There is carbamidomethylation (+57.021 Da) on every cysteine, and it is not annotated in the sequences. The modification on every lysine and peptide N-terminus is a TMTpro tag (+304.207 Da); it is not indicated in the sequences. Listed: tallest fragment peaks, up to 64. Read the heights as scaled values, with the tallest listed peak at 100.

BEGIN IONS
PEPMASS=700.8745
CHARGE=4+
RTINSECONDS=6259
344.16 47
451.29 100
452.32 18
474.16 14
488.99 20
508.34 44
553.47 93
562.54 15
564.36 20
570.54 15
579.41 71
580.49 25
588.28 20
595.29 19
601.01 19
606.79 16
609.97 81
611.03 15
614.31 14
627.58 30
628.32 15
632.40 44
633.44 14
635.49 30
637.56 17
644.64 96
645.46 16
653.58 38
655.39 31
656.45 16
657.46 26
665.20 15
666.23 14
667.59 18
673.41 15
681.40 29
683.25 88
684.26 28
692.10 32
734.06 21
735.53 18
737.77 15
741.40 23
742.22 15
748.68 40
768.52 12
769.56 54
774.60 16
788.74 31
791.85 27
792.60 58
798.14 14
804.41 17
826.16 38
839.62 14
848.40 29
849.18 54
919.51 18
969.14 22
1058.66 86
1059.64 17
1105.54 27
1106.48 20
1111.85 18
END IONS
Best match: IDVN[+0.9840]GDGELSLEEFIEGVQK
Posterior probability: 0.90
Monoisotopic mass: 2799.4675 Da; Precursor error: +0.5 ppm; Explained intensity: 32%; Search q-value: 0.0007; Source protein: Guanylyl cyclase-activating protein 1 (GUCA1A, P43080); Taxon: Homo sapiens; Precursor neutral mass: 2799.469 Da; Residues whose order the peaks leave open: I1-V3, N4-G5, G7-E8, E13-I15, G17-V18
What each peak is: y1 at 451.29, y2 at 579.41, b3 at 632.40, y10++ at 748.68, b10++ at 653.58, y9++ at 692.10, y8++ at 627.58, y12++ at 848.40, b8 at 1105.54, y11++ at 791.85, y2 iso1 at 580.49, b15++ at 969.14, b8 iso1 at 1106.48, y1 iso1 at 452.32, y4 at 735.53, b18++ at 1111.85, b6 at 919.51, b5 at 804.41, b12++ at 774.60, b3 iso1 at 633.44, b3-H2O at 614.31

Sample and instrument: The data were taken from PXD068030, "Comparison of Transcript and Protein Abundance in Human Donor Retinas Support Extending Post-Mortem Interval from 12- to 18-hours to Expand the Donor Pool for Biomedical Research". The biological material was derived from Homo sapiens. Recorded for this sample: material: retina (macular punch inferior to fovea); mixed in multiplex: post-mortem interval 12 h and 18 h, 7 donors; fraction: high pH fraction 23% acetonitrile. The digestion used trypsin. The instrument was Orbitrap Eclipse, and the fragmentation method was CID. Fragment tolerance: 0.5 m/z.